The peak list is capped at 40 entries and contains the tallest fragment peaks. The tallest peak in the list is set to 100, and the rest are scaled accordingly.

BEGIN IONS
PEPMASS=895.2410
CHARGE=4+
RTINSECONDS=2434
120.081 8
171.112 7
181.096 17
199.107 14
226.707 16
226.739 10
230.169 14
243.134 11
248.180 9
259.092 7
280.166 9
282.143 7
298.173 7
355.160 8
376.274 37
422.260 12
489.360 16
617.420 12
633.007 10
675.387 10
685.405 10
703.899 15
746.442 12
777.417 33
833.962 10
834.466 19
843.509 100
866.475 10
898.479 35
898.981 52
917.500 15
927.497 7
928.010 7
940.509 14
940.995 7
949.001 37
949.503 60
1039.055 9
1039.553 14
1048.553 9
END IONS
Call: [TMT6plex]-LK[TMT6plex]EEYVEGM[Oxidation]LETPTVIEEAVPEQLK[TMT6plex] (0.90)
Monoisotopic mass: 3576.9457 Da
Precursor mass error: -3.0 ppm
Share of listed intensity explained: 79%
Bonds covered: 10 of 24
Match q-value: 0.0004
Neutral mass: 3576.935 Da
Labelled peaks: 843.509 (y5), 949.503 (b12²⁺ isotope), 898.981 (b11²⁺ isotope), 949.001 (b12²⁺), 376.274 (y1), 898.479 (b11²⁺), 777.417 (b9²⁺), 834.466 (b10²⁺ isotope), 181.096 (int TP-H2O), 489.360 (y2), 703.899 (b8²⁺), 230.169 (cleaved tag), 199.107 (int TP), 1039.553 (b14-NH3²⁺), 422.260 (y5²⁺), 617.420 (y3), 243.134 (int LE), 833.962 (b10²⁺), 675.387 (b7²⁺), 280.166 (int PTV-H2O), 1039.055 (b14-H2O²⁺), 355.160 (int PEQ), 171.112 (int AV), 298.173 (int PTV), 259.092 (int EE)

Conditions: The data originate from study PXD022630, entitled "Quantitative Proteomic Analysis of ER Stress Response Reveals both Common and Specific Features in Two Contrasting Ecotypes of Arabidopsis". The sample was prepared from Arabidopsis thaliana. Recorded for this sample: material: whole seedlings. Proteins were subjected to digestion with trypsin. Mass spectrometer Q Exactive, fragmentation HCD.